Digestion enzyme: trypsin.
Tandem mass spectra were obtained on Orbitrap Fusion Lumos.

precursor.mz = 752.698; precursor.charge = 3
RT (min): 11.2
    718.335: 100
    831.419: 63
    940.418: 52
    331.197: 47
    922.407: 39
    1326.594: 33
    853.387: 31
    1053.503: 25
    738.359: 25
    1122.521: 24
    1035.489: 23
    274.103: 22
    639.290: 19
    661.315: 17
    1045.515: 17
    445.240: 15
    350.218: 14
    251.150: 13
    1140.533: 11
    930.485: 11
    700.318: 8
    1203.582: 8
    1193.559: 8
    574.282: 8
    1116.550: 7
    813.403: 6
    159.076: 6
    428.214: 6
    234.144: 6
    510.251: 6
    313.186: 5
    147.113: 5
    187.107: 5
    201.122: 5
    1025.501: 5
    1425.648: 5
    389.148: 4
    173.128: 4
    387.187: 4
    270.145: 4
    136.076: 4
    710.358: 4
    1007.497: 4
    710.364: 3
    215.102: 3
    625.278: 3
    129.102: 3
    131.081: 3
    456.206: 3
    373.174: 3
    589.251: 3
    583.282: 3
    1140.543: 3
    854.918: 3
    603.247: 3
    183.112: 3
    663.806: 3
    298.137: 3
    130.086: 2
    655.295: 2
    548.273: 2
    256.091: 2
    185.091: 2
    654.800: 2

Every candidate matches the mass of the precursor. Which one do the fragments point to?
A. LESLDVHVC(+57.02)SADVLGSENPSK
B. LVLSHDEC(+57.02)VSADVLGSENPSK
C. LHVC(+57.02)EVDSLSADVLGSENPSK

Option C. b and y ion matches: 18 for A, 18 for B and 23 for C.

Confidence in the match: 99%
Interpreted peaks:
129.102  y1-H2O
130.086  y1-NH3
131.081  internal SA-CO
147.113  y1
159.076  internal SA
173.128  internal SL-CO
183.112  internal SL-H2O
185.091  internal PS
187.107  internal VD-CO
201.122  internal SL
215.102  internal VD
234.144  y2
251.150  b2
256.091  internal SAD-H2O
274.103  internal SAD
313.186  y3-H2O
331.197  y3
350.218  b3
373.174  internal SADV
387.187  internal LSAD
389.148  internal VC(+57.02)E
428.214  y4-NH3
445.240  y4
510.251  b4
574.282  y5
639.290  b5
654.800  b12-H2O^2
655.295  b12-H2O^2 iso1
661.315  y6
663.806  b12^2
700.318  y7-H2O
710.364  a6
718.335  y7
738.359  b6
813.403  y8-H2O
831.419  y8
853.387  b7
922.407  b8-H2O
930.485  y9
940.418  b8
1025.501  a9
1035.489  b9-H2O
1045.515  y10
1053.503  b9
1116.550  y11
1122.521  b10-H2O
1140.533  b10
1193.559  b11-H2O
1203.582  y12
1326.594  b12